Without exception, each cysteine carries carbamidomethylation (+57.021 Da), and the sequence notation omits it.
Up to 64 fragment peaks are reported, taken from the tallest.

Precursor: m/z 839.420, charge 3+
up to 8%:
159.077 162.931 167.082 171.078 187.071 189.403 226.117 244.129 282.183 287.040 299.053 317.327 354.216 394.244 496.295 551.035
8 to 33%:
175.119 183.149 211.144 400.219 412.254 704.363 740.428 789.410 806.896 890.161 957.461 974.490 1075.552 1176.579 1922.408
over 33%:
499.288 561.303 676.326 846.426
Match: DKGVVPLAGTDGETTTQGLDGLSER, probability 0.90
PTMs: none; Calculated monoisotopic mass: 2515.2402 Da; Share of listed intensity explained: 74%; Bond coverage: 10 of 24; Precursor neutral mass: 2515.238 Da; Order taken from the database: D1-K2, G3-V4, P6-T14, G21-E24
Interpreted peaks: 159.077 int GT, 175.119 y1, 183.149 int PL-CO, 187.071 int GE, 211.144 int PL, 226.117 b2-H2O, 244.129 b2, 282.183 int PLA, 400.219 b4, 499.288 b5, 561.303 y5, 676.326 y6, 789.410 y7, 846.426 y8, 957.461 y9-NH3, 974.490 y9, 1176.579 y11

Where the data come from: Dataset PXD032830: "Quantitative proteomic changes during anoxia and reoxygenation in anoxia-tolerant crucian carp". The sample: organism: Carassius carassius. enzyme=trypsin. These spectra were measured on Q Exactive.